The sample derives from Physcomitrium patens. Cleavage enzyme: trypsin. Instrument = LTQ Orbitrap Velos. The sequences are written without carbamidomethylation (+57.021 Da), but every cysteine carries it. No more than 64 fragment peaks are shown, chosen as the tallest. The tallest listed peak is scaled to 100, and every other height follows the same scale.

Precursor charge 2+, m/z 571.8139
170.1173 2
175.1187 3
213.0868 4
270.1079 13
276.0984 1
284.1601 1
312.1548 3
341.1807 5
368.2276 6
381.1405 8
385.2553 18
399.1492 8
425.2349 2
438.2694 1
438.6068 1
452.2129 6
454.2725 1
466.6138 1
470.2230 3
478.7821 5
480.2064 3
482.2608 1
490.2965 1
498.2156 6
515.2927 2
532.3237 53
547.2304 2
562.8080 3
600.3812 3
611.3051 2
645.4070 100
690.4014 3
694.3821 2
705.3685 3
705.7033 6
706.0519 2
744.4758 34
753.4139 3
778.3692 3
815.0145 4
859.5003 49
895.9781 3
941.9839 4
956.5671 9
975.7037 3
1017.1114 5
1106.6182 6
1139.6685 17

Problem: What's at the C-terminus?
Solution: R = arginine.

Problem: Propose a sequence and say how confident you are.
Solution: (+42.01)-SGPDVLFPLR
Posterior probability: 99%

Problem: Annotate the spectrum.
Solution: 175.1187 = y1; 213.0868 = internal-PD; 270.1079 = internal-GPD; 312.1548 = internal-PDV; 368.2276 = y3-NH3; 381.1405 = b4-H2O; 385.2553 = y3; 399.1492 = b4; 470.2230 = a5; 478.7821 = y8++; 480.2064 = b5-H2O; 498.2156 = b5; 515.2927 = y4-NH3; 532.3237 = y4; 562.8080 = parent-H2O++; 611.3051 = b6; 645.4070 = y5; 744.4758 = y6; 859.5003 = y7

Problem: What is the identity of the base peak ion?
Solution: At m/z 645.4070: y5, corresponding to the last 5 residues (LFPLR), charge 1+.

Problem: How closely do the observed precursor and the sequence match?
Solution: Computed m/z 571.8139, giving +0.1 ppm error.